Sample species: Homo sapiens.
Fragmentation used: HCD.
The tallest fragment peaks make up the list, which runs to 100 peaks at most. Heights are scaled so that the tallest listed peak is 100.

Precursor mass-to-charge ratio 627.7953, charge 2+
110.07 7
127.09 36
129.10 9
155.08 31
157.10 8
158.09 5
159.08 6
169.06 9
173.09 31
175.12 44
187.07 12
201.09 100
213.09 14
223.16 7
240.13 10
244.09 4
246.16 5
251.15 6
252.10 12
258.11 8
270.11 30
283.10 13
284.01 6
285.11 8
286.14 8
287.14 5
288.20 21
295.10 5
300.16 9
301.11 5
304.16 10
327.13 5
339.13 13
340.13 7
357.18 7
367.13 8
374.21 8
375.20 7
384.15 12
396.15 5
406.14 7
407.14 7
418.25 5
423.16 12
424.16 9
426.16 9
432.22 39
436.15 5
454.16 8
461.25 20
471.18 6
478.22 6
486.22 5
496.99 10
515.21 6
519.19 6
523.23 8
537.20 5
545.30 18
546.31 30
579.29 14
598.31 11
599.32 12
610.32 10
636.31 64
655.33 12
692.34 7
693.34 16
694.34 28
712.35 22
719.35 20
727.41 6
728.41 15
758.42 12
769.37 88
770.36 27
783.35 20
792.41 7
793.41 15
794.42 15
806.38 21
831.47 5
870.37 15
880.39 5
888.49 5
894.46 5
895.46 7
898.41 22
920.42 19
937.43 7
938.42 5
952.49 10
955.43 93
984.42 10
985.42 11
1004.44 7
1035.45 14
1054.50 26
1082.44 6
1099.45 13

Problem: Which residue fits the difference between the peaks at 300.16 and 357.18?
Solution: A difference of 57.02 is observed; it matches glycine (G), residue mass 57.02.

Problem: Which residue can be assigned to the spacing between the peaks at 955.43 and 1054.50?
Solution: A gap of 99.07 fits valine (V), residue mass 99.07.

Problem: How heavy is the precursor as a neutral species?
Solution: (m/z − 1.00728) × 2 = 1253.576 Da.

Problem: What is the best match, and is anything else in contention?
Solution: AEVGEGGGHSQAR (prob. 0.99)

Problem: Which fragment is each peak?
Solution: 110.07 [Imm-H] | 158.09 [y1-NH3] | 173.09 [a2] | 175.12 [y1] | 201.09 [b2] | 244.09 [internal-GEG] | 246.16 [y2] | 286.14 [internal-EVG] | 300.16 [b3] | 301.11 [internal-GEGG] | 357.18 [b4] | 374.21 [y3] | 461.25 [y4] | 478.22 [y10++] | 486.22 [b5] | 598.31 [y5] | 655.33 [y6] | 694.34 [y7-H2O] | 712.35 [y7] | 769.37 [y8] | 898.41 [y9] | 937.43 [y10-H2O] | 955.43 [y10] | 1054.50 [y11]
Probably mixed in: GPDNSM[+15.9949]GFGAER, 2+, precursor 627.27. Ions: 155.08 [b2] | 270.11 [b3] | 304.16 [y2] | 375.20 [y3] | 384.15 [b4] | 432.22 [y4] | 471.18 [b5] | 579.29 [y5] | 636.31 [y6] | 783.35 [y7] | 870.37 [y8] | 984.42 [y9] | 1099.45 [y10]